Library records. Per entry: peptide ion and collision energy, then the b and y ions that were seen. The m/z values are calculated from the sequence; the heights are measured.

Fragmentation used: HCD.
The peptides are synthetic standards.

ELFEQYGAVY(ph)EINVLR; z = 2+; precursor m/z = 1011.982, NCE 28
175.119   5% "y1"
243.134   14% "b2"
288.203   6% "y2"
390.202   5% "b3"
501.314   11% "y4"
519.245   6% "b4"
647.304   5% "b5"
743.441   6% "y6"
810.367   5% "b6"
986.471   40% "y7"
1085.539   36% "y8"
1156.576   27% "y9"
1213.598   100% "y10"
1376.661   59% "y11"

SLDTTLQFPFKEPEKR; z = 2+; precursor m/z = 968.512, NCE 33
175.119   20% "y1"
201.123   12% "b2"
303.214   33% "y2"
316.150   12% "b3"
417.198   7% "b4"
515.788   3% "y8++"
518.246   8% "b5"
529.309   45% "y4"
589.322   6% "y9++"
631.330   11% "b6"
653.351   5% "y10++"
658.352   15% "y5"
709.893   9% "y11++"
759.388   3% "b7"
760.417   6% "y12++"
786.447   7% "y6"
810.941   15% "y13++"
868.454   7% "y14++"
906.457   6% "b8"
933.515   4% "y7"
1030.568   100% "y8"
1177.636   47% "y9"
1305.695   24% "y10"
1407.715   6% "b12"
1418.779   10% "y11"
1519.827   3% "y12"
1633.811   3% "b14"
1761.906   3% "b15"

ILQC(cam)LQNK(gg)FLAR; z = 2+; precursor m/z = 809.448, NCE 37
175.119   42% "y1"
227.175   18% "b2"
246.156   41% "y2"
355.234   14% "b3"
359.240   29% "y3"
506.309   38% "y4"
748.446   33% "y5"
862.489   77% "y6"
990.548   89% "y7"
1103.632   62% "y8"
1263.663   100% "y9"
1391.721   58% "y10"

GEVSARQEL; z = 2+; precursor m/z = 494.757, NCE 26
132.102   7% "y1"
187.071   54% "b2"
261.145   1% "y2"
286.140   14% "b3"
352.190   1% "y6++"
373.172   5% "b4"
401.725   25% "y7++"
429.209   4% "b8++"
545.304   9% "y4"
600.310   4% "b6"
616.341   23% "y5"
703.373   100% "y6"
728.369   6% "b7"
802.442   38% "y7"
857.411   9% "b8"

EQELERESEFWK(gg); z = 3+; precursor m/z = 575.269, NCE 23
224.121   5% "y2++"
258.108   13% "b2"
261.156   100% "y1"
297.655   16% "y3++"
447.235   83% "y2"
548.265   38% "y7++"
594.303   49% "y3"
612.786   86% "y8++"
639.286   7% "b10++"
669.328   57% "y9++"
723.346   25% "y4"
733.849   99% "y10++"

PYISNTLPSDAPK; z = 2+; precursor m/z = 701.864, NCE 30
147.113   9% "y1"
244.166   27% "y2"
261.123   100% "b2"
315.203   14% "y3"
374.207   22% "b3"
430.230   6% "y4"
461.239   11% "b4"
517.262   3% "y5"
614.314   72% "y6"
653.338   3% "y12++"
676.330   5% "b6"
727.398   21% "y7"
789.414   7% "b7"
828.446   15% "y8"
942.489   20% "y9"
1029.521   68% "y10"
1088.526   3% "b10"
1142.605   45% "y11"
1159.563   4% "b11"
1305.668   12% "y12"

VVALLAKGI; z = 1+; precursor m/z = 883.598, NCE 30
199.144   17% "b2"
270.181   88% "b3"
317.218   59% "y3"
383.265   100% "b4"
388.255   45% "y4"
496.349   45% "b5"
501.340   26% "y5"
567.386   34% "b6"
614.424   10% "y6"
685.461   11% "y7"
695.481   9% "b7"
752.503   31% "b8"

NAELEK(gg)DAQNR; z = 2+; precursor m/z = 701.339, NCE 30
175.119   11% "y1"
186.087   71% "b2"
289.162   19% "y2"
315.130   80% "b3"
417.220   18% "y3"
423.215   7% "y6++"
428.214   20% "b4"
487.736   8% "y7++"
488.258   42% "y4"
544.278   28% "y8++"
557.257   10% "b5"
603.284   71% "y5"
608.799   22% "y9++"
644.318   56% "y10++"
799.394   5% "b6"
845.422   68% "y6"
914.421   6% "b7"
974.465   100% "y7"
1087.549   87% "y8"
1113.517   5% "b9"
1216.592   32% "y9"

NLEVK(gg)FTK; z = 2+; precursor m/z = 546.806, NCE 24
147.113   8% "y1"
228.134   54% "b2"
248.160   6% "y2"
357.177   23% "b3"
395.229   12% "y3"
433.243   3% "y6++"
456.245   7% "b4"
489.785   26% "y7++"
637.367   25% "y4"
698.383   4% "b5"
736.435   43% "y5"
845.452   2% "b6"
865.478   100% "y6"
946.499   4% "b7"
978.562   3% "y7"

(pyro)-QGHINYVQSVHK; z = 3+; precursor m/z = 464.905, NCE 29
147.113   7% "y1"
235.640   3% "y4++"
267.127   5% "b5++"
284.172   30% "y2"
299.669   4% "y5++"
306.120   13% "b3"
348.659   8% "b6++"
349.203   3% "y6++"
383.240   7% "y3"
398.193   2% "b7++"
419.204   13% "b4"
430.735   1% "y7++"
470.272   37% "y4"
487.756   2% "y8++"
533.247   95% "b5"
544.298   1% "y9++"
598.331   69% "y5"
623.802   2% "b11++"
696.310   100% "b6"
795.378   10% "b7"
923.437   1% "b8"